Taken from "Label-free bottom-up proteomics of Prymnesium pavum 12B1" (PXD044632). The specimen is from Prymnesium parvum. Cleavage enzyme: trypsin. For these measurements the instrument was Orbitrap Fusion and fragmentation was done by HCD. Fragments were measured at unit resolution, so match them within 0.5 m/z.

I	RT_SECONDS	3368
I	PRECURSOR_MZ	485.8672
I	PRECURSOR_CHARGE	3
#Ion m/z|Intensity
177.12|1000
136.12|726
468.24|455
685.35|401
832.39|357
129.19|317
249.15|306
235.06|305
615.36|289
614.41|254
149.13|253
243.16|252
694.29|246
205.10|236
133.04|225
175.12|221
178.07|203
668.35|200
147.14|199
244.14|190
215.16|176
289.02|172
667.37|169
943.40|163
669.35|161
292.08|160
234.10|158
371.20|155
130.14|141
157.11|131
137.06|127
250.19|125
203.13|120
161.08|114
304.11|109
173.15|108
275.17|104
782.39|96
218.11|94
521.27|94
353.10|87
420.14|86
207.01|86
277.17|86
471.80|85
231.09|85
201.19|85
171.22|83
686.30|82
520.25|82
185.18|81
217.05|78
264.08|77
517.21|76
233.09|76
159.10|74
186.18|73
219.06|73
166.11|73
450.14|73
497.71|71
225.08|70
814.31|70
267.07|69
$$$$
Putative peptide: GFMC(cam)QFGC(cam)PHSK (confidence 99%)
Mods: carbamidomethylation on C4 and carbamidomethylation on C8 | Formula: C62H90N18O17S3 | Bonds covered: 7 of 11 | Protein: Peptidyl-prolyl cis-trans isomerase (AB1Y20_016250, A0AB34IET4) | Residues the ladder does not order: G1-F2, M3-Q5, G7-C8
Ions assigned:
129.19 → y1-H2O
147.14 → y1
177.12 → a2
205.10 → b2
217.05 → y2-NH3
234.10 → y2
371.20 → y3
468.24 → y4
685.35 → y6
686.30 → y6 M+1
814.31 → y7-H2O
832.39 → y7
943.40 → y8-NH3